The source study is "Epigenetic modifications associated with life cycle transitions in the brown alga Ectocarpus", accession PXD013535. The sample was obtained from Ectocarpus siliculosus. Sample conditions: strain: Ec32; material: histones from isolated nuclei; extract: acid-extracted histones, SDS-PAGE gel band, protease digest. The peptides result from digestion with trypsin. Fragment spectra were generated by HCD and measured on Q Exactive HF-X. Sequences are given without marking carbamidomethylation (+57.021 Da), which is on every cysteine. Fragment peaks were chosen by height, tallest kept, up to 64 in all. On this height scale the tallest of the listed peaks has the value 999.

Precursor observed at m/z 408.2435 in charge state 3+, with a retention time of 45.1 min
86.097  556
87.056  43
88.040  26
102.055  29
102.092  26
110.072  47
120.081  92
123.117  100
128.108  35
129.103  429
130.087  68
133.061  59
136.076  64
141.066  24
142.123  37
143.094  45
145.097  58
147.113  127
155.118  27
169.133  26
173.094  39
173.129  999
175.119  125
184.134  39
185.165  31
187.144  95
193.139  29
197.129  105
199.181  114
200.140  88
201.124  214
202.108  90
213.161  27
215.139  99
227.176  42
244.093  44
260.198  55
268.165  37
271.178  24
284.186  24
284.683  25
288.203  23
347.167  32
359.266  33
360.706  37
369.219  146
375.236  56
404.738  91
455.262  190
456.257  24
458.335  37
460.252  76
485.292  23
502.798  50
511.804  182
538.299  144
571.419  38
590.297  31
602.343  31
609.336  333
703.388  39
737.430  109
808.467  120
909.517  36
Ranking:
- SLLTAKAYSLR: very high, 99%
Mods: none; Elemental formula: C55H95N15O16; Matched intensity: 67%; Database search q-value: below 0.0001; From protein: Extrinsic protein in photosystem II (Esi_0099_0089, D8LUC2); Taxon: Ectocarpus siliculosus; Order not shown by the fragments: S1-L2
Peak annotations: imm L/I = 86.097; imm Y = 136.076; int(TA-CO) = 145.097; int(TA) = 173.094; a2 = 173.129; y1 = 175.119; int(LT-CO) = 187.144; int(LT-H2O) = 197.129; int(LL-CO) = 199.181; int(AK) = 200.140; b2 = 201.124; int(LT) = 215.139; int(LL) = 227.176; y2-NH3 = 271.178; y2 = 288.203; y6-NH3++ = 360.706; y6++ = 369.219; y3 = 375.236; y7++ = 404.738; y8++ = 455.262; y9-H2O++ = 502.798; y9++ = 511.804; y4 = 538.299; y5 = 609.336; y6 = 737.430; y7 = 808.467; y8 = 909.517